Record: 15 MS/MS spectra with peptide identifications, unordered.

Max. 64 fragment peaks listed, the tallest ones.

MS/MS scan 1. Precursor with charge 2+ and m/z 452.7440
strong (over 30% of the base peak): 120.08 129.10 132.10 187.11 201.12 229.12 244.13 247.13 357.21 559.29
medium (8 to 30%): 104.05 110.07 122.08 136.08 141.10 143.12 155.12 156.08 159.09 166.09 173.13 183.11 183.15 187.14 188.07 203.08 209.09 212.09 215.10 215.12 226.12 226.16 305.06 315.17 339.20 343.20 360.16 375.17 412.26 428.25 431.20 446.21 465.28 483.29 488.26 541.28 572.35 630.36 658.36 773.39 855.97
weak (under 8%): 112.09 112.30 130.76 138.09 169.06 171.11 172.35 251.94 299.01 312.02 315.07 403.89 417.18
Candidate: KDLMAVDL (99%)
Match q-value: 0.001
Organism: Caenorhabditis elegans
Peak assignments:
104.05  imm. M
132.10  y1
226.12  b2-H2O
229.12  y2-H2O
244.13  b2
247.13  y2
339.20  b3-H2O
357.21  b3
360.16  DLM internal
417.18  MAVD internal
431.20  DLMA internal
488.26  b4
541.28  b5-H2O
559.29  b5
630.36  a6
658.36  b6
773.39  b7

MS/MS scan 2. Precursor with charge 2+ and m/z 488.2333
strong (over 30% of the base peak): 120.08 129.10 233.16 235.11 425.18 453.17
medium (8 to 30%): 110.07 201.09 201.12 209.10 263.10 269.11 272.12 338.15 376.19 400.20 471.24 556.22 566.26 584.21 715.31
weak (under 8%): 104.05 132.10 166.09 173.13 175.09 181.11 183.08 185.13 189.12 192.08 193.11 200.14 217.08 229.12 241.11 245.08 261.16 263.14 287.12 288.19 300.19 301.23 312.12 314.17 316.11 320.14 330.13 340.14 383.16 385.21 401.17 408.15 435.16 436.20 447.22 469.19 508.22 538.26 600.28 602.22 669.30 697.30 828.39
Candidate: FIDEAHML (99%)
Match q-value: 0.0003
Organism: Caenorhabditis elegans
Peak assignments:
104.05  imm. M
110.07  imm. H
120.08  imm. F
132.10  y1
181.11  AH-CO internal
183.08  EA-H2O internal
201.09  EA internal
201.12  ID-CO internal
209.10  AH internal
217.08  DE-CO internal
229.12  ID internal
233.16  a2
241.11  HM-CO internal
245.08  DE internal
261.16  b2
263.14  y2
269.11  HM internal
316.11  DEA internal
320.14  EAH-H2O internal
338.15  EAH internal
340.14  AHM internal
376.19  b3
400.20  y3
453.17  DEAH internal
469.19  EAHM internal
471.24  y4
600.28  y5
697.30  y6-H2O
715.31  y6
828.39  y7

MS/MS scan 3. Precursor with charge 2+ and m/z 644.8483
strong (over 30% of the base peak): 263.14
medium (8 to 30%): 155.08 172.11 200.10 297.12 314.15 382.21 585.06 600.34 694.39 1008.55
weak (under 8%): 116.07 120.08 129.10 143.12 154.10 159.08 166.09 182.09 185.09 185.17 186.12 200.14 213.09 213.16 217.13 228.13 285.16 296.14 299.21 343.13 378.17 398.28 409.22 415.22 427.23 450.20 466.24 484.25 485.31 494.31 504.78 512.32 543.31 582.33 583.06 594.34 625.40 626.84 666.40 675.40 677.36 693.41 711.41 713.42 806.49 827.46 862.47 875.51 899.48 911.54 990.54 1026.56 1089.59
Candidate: QANLGKVLSDPF (99%)
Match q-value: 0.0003
Organism: Caenorhabditis elegans
Peak assignments:
120.08  imm. F
166.09  y1
172.11  a2
182.09  b2-H2O
185.09  DP-CO internal
185.17  VL-CO internal
186.12  GK internal
200.10  b2
200.14  NL-CO internal
213.09  DP internal
213.16  VL internal
228.13  NL internal
263.14  y2
285.16  NLG internal
296.14  b3-H2O
297.12  b3-NH3
299.21  LGK internal
314.15  b3
378.17  y3
398.28  LGKV internal
409.22  b4-H2O
415.22  VLSD internal
427.23  b4
466.24  b5-H2O
484.25  b5
504.78  b10-H2O++
594.34  b6-H2O
693.41  b7-H2O
694.39  b7-NH3
711.41  b7
806.49  b8-H2O
862.47  y8
911.54  b9
1008.55  b10-H2O
1026.56  b10
1089.59  y10

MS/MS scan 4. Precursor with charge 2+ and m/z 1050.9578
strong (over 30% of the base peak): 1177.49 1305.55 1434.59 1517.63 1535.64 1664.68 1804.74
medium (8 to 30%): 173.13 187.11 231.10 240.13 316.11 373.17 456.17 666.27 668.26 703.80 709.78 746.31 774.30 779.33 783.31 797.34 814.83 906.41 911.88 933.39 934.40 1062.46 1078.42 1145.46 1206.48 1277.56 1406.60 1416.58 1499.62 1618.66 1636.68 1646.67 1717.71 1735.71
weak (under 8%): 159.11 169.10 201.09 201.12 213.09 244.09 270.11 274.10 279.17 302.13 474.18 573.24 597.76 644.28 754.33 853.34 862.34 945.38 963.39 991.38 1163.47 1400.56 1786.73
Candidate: VSADEASHHQDQETEASIF (99%)
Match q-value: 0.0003
Organism: Caenorhabditis elegans
Peak assignments:
159.11  a2
169.10  b2-H2O
173.13  SI-CO internal
187.11  b2
201.09  EA internal
201.12  SI internal
213.09  ET-H2O internal
231.10  ET internal
240.13  b3-H2O
244.09  QD internal
274.10  SAD internal
279.17  y2
302.13  TEA internal
316.11  ADE internal
373.17  b4
474.18  DQET internal
644.28  b12-H2O++
779.33  b8-H2O
797.34  b8
906.41  a9
911.88  b17++
934.40  b9
1062.46  b10
1177.49  b11
1277.56  a12
1305.55  b12
1406.60  a13
1416.58  b13-H2O
1434.59  b13
1517.63  b14-H2O
1535.64  b14
1636.68  a15
1646.67  b15-H2O
1664.68  b15
1717.71  b16-H2O
1735.71  b16
1804.74  b17-H2O

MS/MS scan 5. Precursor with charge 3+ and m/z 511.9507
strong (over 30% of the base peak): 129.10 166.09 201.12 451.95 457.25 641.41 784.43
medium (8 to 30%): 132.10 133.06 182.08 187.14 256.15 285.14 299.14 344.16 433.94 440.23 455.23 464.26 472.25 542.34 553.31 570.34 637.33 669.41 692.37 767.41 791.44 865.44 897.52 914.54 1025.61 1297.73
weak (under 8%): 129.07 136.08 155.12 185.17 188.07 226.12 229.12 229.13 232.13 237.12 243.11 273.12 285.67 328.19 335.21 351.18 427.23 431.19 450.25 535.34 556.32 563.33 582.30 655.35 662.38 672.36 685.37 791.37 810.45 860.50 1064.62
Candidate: KRGDLVDIKTNGAF (99%)
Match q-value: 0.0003
Organism: Caenorhabditis elegans
Peak assignments:
129.07  GA internal
166.09  y1
201.12  DL-CO internal
229.12  DL internal
229.13  b4++
237.12  y2
243.11  NGA internal
273.12  TNG internal
285.67  b5++
328.19  DLV internal
335.21  b6++
344.16  TNGA internal
440.23  b4-NH3
457.25  b4
542.34  a5
553.31  b5-NH3
570.34  b5
637.33  y6
641.41  a6
669.41  b6
767.41  b7-NH3
784.43  b7
865.44  y8
897.52  b8
1025.61  b9
1297.73  b12

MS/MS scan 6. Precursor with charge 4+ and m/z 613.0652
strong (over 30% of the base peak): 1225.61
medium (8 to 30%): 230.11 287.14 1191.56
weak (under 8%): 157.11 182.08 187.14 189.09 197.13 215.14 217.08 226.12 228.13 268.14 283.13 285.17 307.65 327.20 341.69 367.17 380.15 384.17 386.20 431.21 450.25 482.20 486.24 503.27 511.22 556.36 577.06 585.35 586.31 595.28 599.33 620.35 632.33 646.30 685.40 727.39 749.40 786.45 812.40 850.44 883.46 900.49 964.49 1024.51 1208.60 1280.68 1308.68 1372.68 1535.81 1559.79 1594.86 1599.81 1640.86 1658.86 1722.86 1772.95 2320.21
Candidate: RQSNQLVERNM(ox)INTEGRKM(ox)L (90%)
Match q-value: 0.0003
Organism: Caenorhabditis elegans
Peak assignments:
215.14  y2-CH4SO
268.14  b2-NH3
285.17  b2
307.65  b5++
486.24  b4
556.36  y5-CH4SO
620.35  y5
685.40  y6-CH4SO
727.39  b6
749.40  y6
786.45  y7-CH4SO
812.40  y13++
850.44  y7
900.49  y8-CH4SO
964.49  y8
1308.68  b11-CH4SO
1372.68  b11
1535.81  b13-CH4SO
1599.81  b13
1658.86  y14-CH4SO
1722.86  y14

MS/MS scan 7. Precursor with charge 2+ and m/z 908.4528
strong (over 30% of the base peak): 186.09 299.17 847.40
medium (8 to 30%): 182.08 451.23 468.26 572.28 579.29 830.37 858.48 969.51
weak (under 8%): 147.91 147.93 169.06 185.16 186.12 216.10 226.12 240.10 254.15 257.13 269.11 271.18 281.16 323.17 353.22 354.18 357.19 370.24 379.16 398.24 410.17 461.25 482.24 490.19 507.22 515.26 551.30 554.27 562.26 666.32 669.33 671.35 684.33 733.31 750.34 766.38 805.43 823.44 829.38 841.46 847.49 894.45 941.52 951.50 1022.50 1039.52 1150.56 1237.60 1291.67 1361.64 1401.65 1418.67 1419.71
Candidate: ANLVGGGGKSQPPQQQSY (99%)
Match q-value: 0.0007
Organism: Caenorhabditis elegans
Peak assignments:
169.06  b2-NH3
182.08  y1
186.09  b2
186.12  GK internal
216.10  SQ internal
226.12  QP internal
257.13  QQ internal
269.11  y2
271.18  a3
281.16  b3-H2O
299.17  b3
323.17  QPP internal
354.18  PQQ internal
370.24  a4
379.16  y3-H2O
398.24  b4
451.23  QPPQ internal
482.24  PQQQ internal
507.22  y4-H2O
551.30  b7-H2O
579.29  PPQQQ internal
666.32  PPQQQS internal
733.31  y6-NH3
750.34  y6
823.44  b10-H2O
829.38  y7-H2O
830.37  y7-NH3
841.46  b10
847.40  y7
941.52  a11
951.50  b11-H2O
969.51  b11
1291.67  b14
1361.64  y13
1401.65  y14-NH3
1418.67  y14

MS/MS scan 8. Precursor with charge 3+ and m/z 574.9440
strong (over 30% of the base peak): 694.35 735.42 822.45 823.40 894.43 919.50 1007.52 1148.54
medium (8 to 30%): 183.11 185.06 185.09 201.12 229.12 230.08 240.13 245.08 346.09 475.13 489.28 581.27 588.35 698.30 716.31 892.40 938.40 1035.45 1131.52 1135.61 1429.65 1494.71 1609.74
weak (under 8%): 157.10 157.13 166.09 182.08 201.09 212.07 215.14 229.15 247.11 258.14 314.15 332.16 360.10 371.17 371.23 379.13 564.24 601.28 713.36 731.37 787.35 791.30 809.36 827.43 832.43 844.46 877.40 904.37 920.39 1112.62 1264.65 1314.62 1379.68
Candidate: LDDDEKLAEIRENY (99%)
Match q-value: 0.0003
Organism: Caenorhabditis elegans
Peak assignments:
182.08  y1
201.09  AE internal
201.12  a2
229.12  b2
240.13  EK-H2O internal
245.08  DE internal
258.14  EK internal
346.09  DDD internal
360.10  DDE internal
371.23  EKL internal
475.13  DDDE internal
564.24  y4-NH3
581.27  y4
694.35  y5
698.30  b6-H2O
716.31  b6
823.40  y6
877.40  y7-NH3
894.43  y7
1007.52  y8
1135.61  y9
1264.65  y10
1379.68  y11
1494.71  y12
1609.74  y13

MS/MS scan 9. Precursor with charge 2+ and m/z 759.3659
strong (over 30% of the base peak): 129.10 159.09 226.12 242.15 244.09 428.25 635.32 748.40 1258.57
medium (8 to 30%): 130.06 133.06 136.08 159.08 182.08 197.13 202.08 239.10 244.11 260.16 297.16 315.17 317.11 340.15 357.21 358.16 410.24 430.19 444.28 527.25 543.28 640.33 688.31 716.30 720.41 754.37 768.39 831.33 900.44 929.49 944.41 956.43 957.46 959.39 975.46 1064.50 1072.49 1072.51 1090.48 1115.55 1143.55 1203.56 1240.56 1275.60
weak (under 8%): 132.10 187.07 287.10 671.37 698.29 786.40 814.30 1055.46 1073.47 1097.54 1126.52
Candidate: ADKIDKDNGWDQL (99%)
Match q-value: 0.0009
Organism: Caenorhabditis elegans
Peak assignments:
132.10  y1
159.08  a2
159.09  imm. W
187.07  b2
242.15  y2-H2O
260.16  y2
287.10  DNG internal
297.16  b3-H2O
315.17  b3
357.21  DKI internal
358.16  y3-NH3
410.24  b4-H2O
428.25  b4
543.28  b5
671.37  b6
768.39  b7-H2O
786.40  b7
900.44  b8
957.46  b9
975.46  y8
1090.48  y9
1115.55  a10
1126.52  b10-NH3
1143.55  b10
1203.56  y10
1240.56  b11-H2O
1258.57  b11

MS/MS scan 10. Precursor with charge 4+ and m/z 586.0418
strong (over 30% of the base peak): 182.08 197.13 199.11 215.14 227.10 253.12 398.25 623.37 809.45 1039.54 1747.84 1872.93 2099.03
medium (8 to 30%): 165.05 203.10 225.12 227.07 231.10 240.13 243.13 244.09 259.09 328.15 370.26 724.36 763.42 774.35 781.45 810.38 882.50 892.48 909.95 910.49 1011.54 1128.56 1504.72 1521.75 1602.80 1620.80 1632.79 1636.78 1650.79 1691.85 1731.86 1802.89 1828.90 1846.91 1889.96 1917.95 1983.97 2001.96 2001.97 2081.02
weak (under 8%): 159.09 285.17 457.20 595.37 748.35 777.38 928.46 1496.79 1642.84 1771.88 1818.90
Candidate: ELPETEEEKKKFEEDKVAY (99%)
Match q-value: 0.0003
Organism: Caenorhabditis elegans
Peak assignments:
182.08  y1
215.14  a2
225.12  b2-H2O
243.13  b2
253.12  y2
328.15  PET internal
457.20  PETE internal
724.36  y6
928.46  y15-NH3++
1128.56  y9
1642.84  y13
1771.88  y14
1872.93  y15
1983.97  y16-H2O
2001.96  y16
2081.02  y17-H2O
2099.03  y17

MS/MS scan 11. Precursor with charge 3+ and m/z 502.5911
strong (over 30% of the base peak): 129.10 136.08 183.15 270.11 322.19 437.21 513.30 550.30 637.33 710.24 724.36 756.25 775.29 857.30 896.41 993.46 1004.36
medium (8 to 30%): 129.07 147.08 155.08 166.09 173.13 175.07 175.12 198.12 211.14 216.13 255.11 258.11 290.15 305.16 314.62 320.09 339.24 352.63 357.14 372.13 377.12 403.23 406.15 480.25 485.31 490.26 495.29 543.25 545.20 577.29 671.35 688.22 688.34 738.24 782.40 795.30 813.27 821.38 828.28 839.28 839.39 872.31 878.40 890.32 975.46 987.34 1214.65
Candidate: SSKPLPGDSSIDRF (99%)
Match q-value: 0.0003
Organism: Caenorhabditis elegans
Peak assignments:
147.08  a2
155.08  PG internal
166.09  y1
175.07  b2
183.15  PL-CO internal
198.12  SK-H2O internal
211.14  PL internal
216.13  SK internal
270.11  PGD internal
305.16  y2-NH3
322.19  y2
339.24  KPL internal
357.14  PGDS internal
437.21  y3
480.25  PLPGD internal
485.31  a5
495.29  b5-H2O
513.30  b5
550.30  y4
637.33  y5
724.36  y6
782.40  b8
821.38  y7-H2O
839.39  y7
878.40  y8-H2O
896.41  y8
975.46  y9-H2O
993.46  y9

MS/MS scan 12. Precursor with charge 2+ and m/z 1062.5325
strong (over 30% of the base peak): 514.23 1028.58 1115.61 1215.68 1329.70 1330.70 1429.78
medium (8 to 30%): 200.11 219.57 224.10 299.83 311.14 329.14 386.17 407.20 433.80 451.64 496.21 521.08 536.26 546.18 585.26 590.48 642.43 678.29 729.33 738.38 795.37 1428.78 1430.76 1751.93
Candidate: (pyro)-QAPSGSGQVDVSPSSDRLQLL (90%)
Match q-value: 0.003
Organism: Caenorhabditis elegans
Peak assignments:
329.14  PSGS internal
386.17  PSGSG internal
514.23  PSGSGQ internal
642.43  y5
678.29  b8-H2O
795.37  b9
1028.58  y9
1115.61  y10
1329.70  y12
1428.78  y13

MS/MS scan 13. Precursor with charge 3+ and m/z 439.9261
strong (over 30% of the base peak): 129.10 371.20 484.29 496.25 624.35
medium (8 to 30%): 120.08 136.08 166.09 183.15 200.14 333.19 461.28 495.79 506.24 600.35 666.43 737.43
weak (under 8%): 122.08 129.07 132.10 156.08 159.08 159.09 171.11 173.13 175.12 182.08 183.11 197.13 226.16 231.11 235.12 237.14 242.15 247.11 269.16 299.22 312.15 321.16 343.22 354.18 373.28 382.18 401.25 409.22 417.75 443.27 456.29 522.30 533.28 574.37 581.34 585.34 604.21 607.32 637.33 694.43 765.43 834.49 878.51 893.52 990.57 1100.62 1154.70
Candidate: RVDLPIKSARY (99%)
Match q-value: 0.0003
Organism: Caenorhabditis elegans
Peak assignments:
120.08  b2-NH3++
136.08  imm. Y
159.08  SA internal
182.08  y1
321.16  y2-NH3
354.18  b3-NH3
371.20  b3
409.22  y3
417.75  y7++
443.27  KSAR internal
456.29  a4
484.29  b4
496.25  y4
581.34  b5
607.32  y5-NH3
624.35  y5
666.43  a6
694.43  b6
737.43  y6
834.49  y7

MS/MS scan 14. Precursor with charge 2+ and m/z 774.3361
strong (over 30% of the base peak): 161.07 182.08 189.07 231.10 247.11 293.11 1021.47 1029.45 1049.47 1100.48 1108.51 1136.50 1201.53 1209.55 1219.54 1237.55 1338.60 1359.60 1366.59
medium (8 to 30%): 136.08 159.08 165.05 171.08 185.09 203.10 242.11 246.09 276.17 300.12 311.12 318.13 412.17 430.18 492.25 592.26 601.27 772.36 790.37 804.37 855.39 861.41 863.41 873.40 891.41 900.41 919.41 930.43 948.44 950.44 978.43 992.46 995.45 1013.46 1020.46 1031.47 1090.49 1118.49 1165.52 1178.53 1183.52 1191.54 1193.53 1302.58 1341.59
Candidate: GMGTTAERSSASTEY (99%)
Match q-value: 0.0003
Organism: Caenorhabditis elegans
Peak assignments:
136.08  imm. Y
159.08  GT internal
161.07  a2
182.08  y1
185.09  TT-H2O internal
189.07  b2
203.10  TT internal
231.10  TE internal
246.09  b3
293.11  y2-H2O
300.12  STE-H2O internal
311.12  y2
318.13  STE internal
412.17  y3
430.18  b5-H2O
592.26  y11-H2O++
601.27  y11++
804.37  b8
900.41  y8
950.44  a10
978.43  b10
1021.47  a11
1029.45  y9
1049.47  b11
1100.48  y10
1108.51  a12
1118.49  b12-H2O
1136.50  b12
1183.52  y11-H2O
1201.53  y11
1209.55  a13
1219.54  b13-H2O
1237.55  b13
1302.58  y12
1338.60  a14
1341.59  y13-H2O
1359.60  y13
1366.59  b14

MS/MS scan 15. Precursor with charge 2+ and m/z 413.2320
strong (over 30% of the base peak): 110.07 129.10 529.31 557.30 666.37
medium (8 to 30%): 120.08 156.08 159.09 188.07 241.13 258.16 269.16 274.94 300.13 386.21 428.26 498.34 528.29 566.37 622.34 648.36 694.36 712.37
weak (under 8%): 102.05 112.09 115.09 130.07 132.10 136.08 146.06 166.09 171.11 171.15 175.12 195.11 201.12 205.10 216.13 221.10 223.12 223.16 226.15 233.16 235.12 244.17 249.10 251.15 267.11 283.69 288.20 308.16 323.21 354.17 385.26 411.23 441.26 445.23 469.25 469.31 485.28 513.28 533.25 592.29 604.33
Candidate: TRLGEHL (95%)
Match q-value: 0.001
Organism: Caenorhabditis elegans
Peak assignments:
102.05  imm. E
110.07  imm. H
112.09  imm. R-NH3
132.10  y1
241.13  b2-NH3
251.15  y2-H2O
258.16  b2
269.16  y2
411.23  b4-NH3
428.26  b4
529.31  a5
557.30  b5
666.37  a6
694.36  b6

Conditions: The sample under study is from Caenorhabditis elegans. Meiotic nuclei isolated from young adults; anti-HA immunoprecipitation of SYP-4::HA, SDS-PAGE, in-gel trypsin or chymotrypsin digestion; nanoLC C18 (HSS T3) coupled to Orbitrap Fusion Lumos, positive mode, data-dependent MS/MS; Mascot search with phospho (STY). Proteins were proteolysed with chymotrypsin.